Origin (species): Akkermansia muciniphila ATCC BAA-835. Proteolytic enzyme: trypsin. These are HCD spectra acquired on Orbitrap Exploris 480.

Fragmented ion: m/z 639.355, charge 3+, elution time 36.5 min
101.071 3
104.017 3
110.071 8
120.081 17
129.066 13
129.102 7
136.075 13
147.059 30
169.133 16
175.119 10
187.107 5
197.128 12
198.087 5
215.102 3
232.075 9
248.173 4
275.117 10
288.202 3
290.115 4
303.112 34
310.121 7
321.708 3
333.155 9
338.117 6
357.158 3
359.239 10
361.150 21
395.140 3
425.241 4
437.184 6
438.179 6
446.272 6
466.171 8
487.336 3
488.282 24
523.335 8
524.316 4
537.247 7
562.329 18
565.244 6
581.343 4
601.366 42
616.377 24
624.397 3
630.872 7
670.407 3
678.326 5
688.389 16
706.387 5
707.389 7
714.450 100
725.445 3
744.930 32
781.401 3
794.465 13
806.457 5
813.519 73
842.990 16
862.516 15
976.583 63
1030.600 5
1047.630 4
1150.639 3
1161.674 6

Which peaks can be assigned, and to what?
175.119 = y1+; 446.272 = y4+; 616.377 = y6+; 862.516 = y8+; 1047.630 = y10+; 524.316 = y10++; 1161.674 = y11+; 581.343 = y11++; 630.872 = y12++; 688.389 = y13++; 744.930 = y14++; 794.465 = y15++; 842.990 = y16++; 562.329 = y16+++; 129.066 = b2+; 232.075 = b3+; 1030.600 = y10-NH3+; 101.071 = a2+; 357.158 = int. GCPV; 425.241 = int. PVID; 120.081 = F immonium

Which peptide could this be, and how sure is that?
AGCPVIDVNGKFVGLALSR
Conf.: 99%